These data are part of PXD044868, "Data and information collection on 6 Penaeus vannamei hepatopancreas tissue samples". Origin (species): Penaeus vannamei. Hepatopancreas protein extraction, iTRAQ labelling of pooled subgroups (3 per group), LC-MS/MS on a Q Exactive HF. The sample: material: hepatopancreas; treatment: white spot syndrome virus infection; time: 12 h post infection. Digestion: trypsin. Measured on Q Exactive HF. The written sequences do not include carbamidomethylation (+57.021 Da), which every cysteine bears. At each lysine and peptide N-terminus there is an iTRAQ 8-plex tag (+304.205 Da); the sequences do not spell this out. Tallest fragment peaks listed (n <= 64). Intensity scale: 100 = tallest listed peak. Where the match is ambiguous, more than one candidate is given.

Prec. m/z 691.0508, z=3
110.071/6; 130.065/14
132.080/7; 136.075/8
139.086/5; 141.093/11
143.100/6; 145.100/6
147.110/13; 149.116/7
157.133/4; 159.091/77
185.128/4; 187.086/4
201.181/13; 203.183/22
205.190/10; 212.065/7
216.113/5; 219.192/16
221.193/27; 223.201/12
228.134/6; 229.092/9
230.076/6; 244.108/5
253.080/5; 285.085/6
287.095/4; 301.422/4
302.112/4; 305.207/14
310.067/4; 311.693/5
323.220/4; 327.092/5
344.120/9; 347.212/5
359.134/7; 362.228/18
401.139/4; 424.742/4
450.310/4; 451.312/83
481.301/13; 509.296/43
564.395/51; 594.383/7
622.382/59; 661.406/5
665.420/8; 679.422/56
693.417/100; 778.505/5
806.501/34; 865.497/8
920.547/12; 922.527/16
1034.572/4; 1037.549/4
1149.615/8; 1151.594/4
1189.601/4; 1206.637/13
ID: GFLAINNDGWDLK 0.99
Modifications: only the fixed ones | Formula: C81[13C]14H147N23[15N]2O26 | Observed mass: 2070.131 Da | Order not shown by the fragments: none
Peak labels:
451.312  y1
564.395  y2
679.422  y3
865.497  y4
922.527  y5
1037.549  y6
1151.594  y7
362.228  b1
509.296  b2
622.382  b3
693.417  b4
806.501  b5
920.547  b6
1034.572  b7
1149.615  b8
1206.637  b9
661.406  y3-H2O
424.742  y4-NH3(2+)
1189.601  b9-NH3
481.301  a2
594.383  a3
665.420  a4
778.505  a5
157.133  int. LA-CO
185.128  int. LA
216.113  int. GW-CO
228.134  int. IN
229.092  int. NN
230.076  int. ND
244.108  int. GW
287.095  int. NDG
302.112  int. WD
344.120  int. NND
359.134  int. DGW
401.139  int. NNDG
159.091  W immonium